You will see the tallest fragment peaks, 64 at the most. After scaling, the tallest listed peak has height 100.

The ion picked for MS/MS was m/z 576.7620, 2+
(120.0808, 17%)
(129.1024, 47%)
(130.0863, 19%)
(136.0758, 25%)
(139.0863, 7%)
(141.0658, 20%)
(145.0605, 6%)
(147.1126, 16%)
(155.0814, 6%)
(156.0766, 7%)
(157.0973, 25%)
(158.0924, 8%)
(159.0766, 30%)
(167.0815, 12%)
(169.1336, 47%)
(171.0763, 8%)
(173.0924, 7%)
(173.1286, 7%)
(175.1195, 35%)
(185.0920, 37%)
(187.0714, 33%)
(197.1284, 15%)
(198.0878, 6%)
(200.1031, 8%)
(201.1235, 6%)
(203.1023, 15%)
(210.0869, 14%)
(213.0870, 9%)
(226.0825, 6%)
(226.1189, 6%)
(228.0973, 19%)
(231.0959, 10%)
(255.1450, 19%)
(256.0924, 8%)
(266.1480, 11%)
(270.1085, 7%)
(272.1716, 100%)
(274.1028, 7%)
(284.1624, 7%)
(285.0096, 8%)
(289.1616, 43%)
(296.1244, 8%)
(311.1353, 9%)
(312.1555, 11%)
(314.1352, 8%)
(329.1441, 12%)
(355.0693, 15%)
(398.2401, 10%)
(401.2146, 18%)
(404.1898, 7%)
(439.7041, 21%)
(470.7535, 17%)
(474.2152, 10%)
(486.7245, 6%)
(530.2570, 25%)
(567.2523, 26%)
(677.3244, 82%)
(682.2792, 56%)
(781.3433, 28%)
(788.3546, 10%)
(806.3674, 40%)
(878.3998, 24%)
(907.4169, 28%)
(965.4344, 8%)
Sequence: GSTTEFEEPR 99%
Modified residues: none | Calculated mass: 1151.5095 Da | Share of listed intensity explained: 34% | Cleavages seen: 8 of 9 | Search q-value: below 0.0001 | Source protein: Alpha-2-macroglobulin receptor-associated protein (Lrpap1, P55302) | Neutral mass: 1151.509 Da | Termini: one end was not made by the enzyme
Interpreted peaks: 120.0808 -> imm(F), 145.0605 -> b_2, 158.0924 -> y_1-NH3, 175.1195 -> y_1, 228.0973 -> b_3-H2O, 255.1450 -> y_2-NH3, 272.1716 -> y_2, 329.1441 -> b_4-H2O, 401.2146 -> y_3, 530.2570 -> y_4, 677.3244 -> y_5, 788.3546 -> y_6-H2O, 806.3674 -> y_6, 907.4169 -> y_7

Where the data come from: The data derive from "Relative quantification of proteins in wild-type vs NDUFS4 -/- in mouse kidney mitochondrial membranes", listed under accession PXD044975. Sampled organism(s): Mus musculus. The sample: material: kidney mitochondrial membranes; genotype: wild type; health: healthy; time: age 4-5 weeks. The digesting enzyme was trypsin. Spectra were acquired by HCD fragmentation; the instrument was Q Exactive HF.